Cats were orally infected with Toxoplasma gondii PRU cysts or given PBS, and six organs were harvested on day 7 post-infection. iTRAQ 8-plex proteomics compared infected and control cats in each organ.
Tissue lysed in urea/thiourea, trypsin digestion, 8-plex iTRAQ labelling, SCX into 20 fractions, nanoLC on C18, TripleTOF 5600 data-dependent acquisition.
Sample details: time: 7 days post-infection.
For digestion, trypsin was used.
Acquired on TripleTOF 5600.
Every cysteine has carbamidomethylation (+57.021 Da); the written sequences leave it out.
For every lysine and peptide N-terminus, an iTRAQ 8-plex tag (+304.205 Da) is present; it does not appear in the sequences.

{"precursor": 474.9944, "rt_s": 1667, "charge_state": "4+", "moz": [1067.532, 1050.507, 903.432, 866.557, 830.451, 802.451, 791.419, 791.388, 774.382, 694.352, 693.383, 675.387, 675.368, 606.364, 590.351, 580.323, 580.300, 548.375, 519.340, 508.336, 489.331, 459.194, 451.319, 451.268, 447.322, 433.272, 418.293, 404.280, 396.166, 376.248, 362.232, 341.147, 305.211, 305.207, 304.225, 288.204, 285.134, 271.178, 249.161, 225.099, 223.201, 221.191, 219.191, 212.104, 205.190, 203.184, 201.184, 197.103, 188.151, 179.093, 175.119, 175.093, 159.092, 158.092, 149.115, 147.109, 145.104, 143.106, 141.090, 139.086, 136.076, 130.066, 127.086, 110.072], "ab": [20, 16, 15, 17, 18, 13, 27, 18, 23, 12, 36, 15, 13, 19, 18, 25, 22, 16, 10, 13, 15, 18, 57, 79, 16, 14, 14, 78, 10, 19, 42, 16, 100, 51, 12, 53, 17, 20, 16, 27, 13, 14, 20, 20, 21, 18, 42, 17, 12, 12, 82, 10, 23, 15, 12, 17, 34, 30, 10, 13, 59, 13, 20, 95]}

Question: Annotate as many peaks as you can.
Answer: y1 +R (175.12) | y2 +I (288.20) | y3 +Y (451.27) | y4 +E (580.30) | y5 +N (694.35) | y6 +P (791.42) | y8 +FE (1067.53) | b1 +V (404.28) | b3 +AM (606.36) | b4 +S (693.38) | b5 +H (830.45) | y1-NH3 (158.09) | y2-NH3 (271.18) | y6-NH3 (774.38) | y7-NH3 (903.43) | y8-NH3 (1050.51) | b4-H2O (675.39) | a2 (447.32) | a5 (802.45) | internal-SH-CO (197.10) | internal-PN (212.10) | internal-SH (225.10) | internal-HF (285.13) | internal-EPN (341.15) | imm(H) (110.07) | imm(Y) (136.08) | intact tag (305.21)

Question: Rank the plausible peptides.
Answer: VAMSHFEPNEYIR
ID confidence: almost certain

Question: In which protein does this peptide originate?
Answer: Aconitate hydratase, mitochondrial (ACO2, A0ABI8ADN6), residues 39 to 51.

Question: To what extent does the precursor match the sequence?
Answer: Using the theoretical m/z of 474.9949, one obtains an error of -1.1 ppm.

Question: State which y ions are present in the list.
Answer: y1, y2, y3, y4, y5, y6 and y8.